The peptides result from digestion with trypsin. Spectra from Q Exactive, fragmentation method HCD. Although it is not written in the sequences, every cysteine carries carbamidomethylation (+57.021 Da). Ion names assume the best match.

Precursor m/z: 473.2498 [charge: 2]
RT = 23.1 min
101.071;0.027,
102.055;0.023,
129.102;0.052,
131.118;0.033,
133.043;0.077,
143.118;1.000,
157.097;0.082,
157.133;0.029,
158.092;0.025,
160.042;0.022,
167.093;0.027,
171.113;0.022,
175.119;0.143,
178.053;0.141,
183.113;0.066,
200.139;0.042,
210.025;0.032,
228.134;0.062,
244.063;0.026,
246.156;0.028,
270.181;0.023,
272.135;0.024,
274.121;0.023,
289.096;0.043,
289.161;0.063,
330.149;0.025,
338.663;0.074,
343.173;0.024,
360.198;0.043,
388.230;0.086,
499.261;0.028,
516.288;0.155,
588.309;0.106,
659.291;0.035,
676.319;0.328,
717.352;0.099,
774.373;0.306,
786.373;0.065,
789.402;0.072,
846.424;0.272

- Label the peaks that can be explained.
  175.119 is y1 +R | 289.161 is y2 +N | 388.230 is y3 +V | 516.288 is y4 +Q | 676.319 is y5 +C | 338.663 is y5²⁺ | 789.402 is y6 +L | 846.424 is y7 +G | 157.097 is b2 +VG | 270.181 is b3 +L | 158.092 is y1-NH3 | 272.135 is y2-NH3 | 499.261 is y4-NH3 | 659.291 is y5-NH3 | 330.149 is y5-NH3²⁺ | 129.102 is a2 | 101.071 is immonium Q | 133.043 is immonium C(cam)

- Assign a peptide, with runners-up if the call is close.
    VGLCQVNR, firm, 99%

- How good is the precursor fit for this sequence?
  Calculated m/z 473.2504 implies an error of -1.2 ppm.